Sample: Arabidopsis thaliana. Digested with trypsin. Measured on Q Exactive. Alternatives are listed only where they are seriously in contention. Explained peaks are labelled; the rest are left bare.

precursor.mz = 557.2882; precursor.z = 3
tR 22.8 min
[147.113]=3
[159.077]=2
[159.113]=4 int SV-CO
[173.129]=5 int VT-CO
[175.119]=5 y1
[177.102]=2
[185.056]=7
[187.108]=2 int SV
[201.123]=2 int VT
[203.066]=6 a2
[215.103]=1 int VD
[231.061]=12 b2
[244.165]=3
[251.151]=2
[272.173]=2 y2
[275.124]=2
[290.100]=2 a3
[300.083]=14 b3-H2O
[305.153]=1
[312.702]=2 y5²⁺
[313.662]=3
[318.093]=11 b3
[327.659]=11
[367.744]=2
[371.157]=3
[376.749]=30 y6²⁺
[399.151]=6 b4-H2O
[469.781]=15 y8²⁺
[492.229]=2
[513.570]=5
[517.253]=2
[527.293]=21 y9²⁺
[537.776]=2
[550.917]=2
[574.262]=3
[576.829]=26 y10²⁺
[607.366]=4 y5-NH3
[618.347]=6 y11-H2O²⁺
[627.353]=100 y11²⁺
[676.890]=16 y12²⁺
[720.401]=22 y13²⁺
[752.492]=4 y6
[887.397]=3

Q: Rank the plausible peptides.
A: {"DDSVTVDADKPVRPR": "very high, 99%"}